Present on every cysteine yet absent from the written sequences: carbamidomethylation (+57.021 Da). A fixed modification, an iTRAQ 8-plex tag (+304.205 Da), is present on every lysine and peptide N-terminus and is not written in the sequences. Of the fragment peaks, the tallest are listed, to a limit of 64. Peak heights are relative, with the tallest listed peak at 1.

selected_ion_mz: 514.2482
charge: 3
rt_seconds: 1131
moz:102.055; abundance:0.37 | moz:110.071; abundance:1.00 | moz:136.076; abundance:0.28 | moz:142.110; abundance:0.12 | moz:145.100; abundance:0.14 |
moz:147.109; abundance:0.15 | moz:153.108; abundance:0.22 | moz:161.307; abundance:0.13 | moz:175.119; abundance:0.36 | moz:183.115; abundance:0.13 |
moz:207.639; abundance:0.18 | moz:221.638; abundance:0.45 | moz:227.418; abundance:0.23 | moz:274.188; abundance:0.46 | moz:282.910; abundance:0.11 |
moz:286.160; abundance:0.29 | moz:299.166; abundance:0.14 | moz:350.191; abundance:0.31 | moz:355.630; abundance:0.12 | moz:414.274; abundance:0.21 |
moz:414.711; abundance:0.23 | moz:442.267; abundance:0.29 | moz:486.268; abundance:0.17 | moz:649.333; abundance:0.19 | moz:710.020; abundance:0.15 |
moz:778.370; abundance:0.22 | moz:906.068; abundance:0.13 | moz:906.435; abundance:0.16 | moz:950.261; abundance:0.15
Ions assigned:
110.07 Imm-H
274.19 y2
221.64 b1²⁺
102.06 Imm-E
175.12 y1
350.19 b3²⁺
442.27 b1
286.16 b2²⁺
136.08 Imm-Y
414.71 b4²⁺
778.37 y6-CH4SO
414.27 a1
649.33 y5-CH4SO
486.27 y4-CH4SO
906.44 y7-CH4SO
Sequence: HEQEYM(ox)EVR
How sure: very strong, 98%
Modifications: oxidation on M6
Chemical formula: C58[13C]7H101N18[15N]O22S
Calculated monoisotopic mass: 1539.7294 Da
Precursor mass error: -4.3 ppm
Share of listed intensity explained: 70%
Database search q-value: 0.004
From protein: Transmembrane p24 trafficking protein 2 (TMED2, A0A8C2QZJ7)
Position in protein: 153-161
Order not fixed by the main ion series: Y5-E7

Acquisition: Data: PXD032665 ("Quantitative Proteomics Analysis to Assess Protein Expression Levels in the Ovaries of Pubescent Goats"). Organism(s): Capra hircus. Enzyme: trypsin. Instrument of acquisition: Q Exactive HF.